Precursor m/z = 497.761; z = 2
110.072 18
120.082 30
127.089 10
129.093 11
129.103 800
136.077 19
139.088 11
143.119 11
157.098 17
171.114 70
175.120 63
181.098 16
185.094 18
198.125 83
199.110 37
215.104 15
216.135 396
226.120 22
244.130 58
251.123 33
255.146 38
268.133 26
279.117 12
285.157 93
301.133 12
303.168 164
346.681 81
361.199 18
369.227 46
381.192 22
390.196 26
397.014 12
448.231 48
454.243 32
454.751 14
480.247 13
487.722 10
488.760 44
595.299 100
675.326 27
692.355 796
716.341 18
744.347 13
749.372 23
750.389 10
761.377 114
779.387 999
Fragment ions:
* 175.120 = y(1)
* 361.199 = y(2)
* 448.231 = y(3)
* 595.299 = y(4)
* 692.355 = y(5)
* 346.681 = y(5)^2+
* 779.387 = y(6)
* 390.196 = y(6)^2+
* 454.243 = y(7)^2+
* 216.135 = b(2)
* 303.168 = b(3)
* 675.326 = y(5)-NH3
* 761.377 = y(6)-H2O
* 381.192 = y(6)-H2O^2+
* 198.125 = b(2)-H2O
* 199.110 = b(2)-NH3
* 285.157 = b(3)-H2O
* 488.760 = prec-H2O^2+
* 157.098 = internal SP-CO
* 185.094 = internal SP
* 120.082 = Imm-F
Leading candidate: SKSPFSWR, probability 0.99
Modified residues: none
Elemental formula: C46H67N13O12
Matched intensity: 71%
Backbone bonds with an ion: 7 of 7
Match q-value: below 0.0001
Protein: Xylose isomerase (C3Y92_02915, A0A4P6HIA1)
Precursor neutral mass: 993.507 Da

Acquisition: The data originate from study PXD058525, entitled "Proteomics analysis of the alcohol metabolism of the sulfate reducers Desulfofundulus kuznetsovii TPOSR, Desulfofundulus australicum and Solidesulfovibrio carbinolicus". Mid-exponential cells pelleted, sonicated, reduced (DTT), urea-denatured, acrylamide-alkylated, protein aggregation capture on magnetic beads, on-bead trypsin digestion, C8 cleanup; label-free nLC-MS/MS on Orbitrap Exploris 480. Recorded for this sample: material: cells; genotype: wild type; treatment: electron donor: ethanol; dose: 20 mM; medium: sulfate basal medium with cobalt and vitamin B12; time: mid-exponential phase. Proteolytic enzyme: trypsin. Precursors were fragmented using HCD; instrument: Orbitrap Exploris 480.